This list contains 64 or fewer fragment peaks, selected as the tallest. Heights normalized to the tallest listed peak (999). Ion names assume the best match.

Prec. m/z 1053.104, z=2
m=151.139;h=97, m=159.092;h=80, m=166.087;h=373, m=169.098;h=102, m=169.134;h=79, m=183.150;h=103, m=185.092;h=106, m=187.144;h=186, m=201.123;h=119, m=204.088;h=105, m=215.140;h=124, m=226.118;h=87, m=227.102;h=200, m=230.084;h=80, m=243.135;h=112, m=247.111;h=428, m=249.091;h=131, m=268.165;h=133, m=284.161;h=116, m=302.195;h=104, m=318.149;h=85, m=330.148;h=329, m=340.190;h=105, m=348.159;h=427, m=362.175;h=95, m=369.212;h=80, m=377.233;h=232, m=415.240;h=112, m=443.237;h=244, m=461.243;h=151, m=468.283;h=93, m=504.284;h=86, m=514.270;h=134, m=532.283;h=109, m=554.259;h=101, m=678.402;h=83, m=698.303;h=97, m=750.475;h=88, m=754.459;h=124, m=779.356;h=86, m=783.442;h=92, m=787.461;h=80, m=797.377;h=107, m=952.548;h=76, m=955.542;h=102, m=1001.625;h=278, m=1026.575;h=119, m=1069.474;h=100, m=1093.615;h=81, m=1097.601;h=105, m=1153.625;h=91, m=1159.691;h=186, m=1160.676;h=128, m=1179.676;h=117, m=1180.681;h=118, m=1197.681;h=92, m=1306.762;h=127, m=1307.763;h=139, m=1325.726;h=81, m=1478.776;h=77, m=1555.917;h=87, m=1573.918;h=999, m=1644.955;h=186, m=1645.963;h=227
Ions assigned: y(1) = 151.139, y(3) = 377.233, y(6) = 678.402, y(9) = 1001.625, y(11) = 1159.691, y(12) = 1306.762, y(15) = 1573.918, y(15)^2 = 787.461, y(16) = 1644.955, b(2) = 247.111, b(3) = 348.159, b(4) = 461.243, b(5) = 532.283, y(15)-H2O = 1555.917, b(3)-CH4SO = 284.161, b(3)-H2O = 330.148, b(4)-H2O = 443.237, b(5)-CH4SO = 468.283, b(5)-H2O = 514.270, a(5) = 504.284, int. AP = 169.098, int. TI-CO = 187.144, int. SL = 201.123, int. TI = 215.140, int. APG = 226.118, int. PE = 227.102, int. M[+15.9949]T = 249.091, int. PGL = 268.165, int. LPE = 340.190, int. M[+15.9949]TI = 362.175, int. GTPL = 369.212, y(12) M+1 = 1307.763, y(16) M+1 = 1645.963
Candidate: VM[+15.9949]TIAPGLFGTPLLTSLPEK[+4.0251] - firm
Modified residues: oxidation on M2 and a SILAC label on K20
Cleavages seen: 10 of 19
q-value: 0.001
Protein match: 3-hydroxyacyl-CoA dehydrogenase type-2 (HSD17B10, Q99714)
Location: 193-212
Species: Homo sapiens
Observed mass: 2104.193 Da
Order taken from the database: V1-M2, P6-L8, G10-T11, P12-L14, T15-L17, P18-E19

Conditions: Taxon: Homo sapiens. Recorded for this sample: strain: HAP1; material: cells; dose: 5 µM; time: 4 hours; extract: diGly (ubiquitin remnant) peptide enrichment. Proteins were proteolysed with trypsin. The instrument in this experiment was Q Exactive Plus; ions were fragmented by HCD.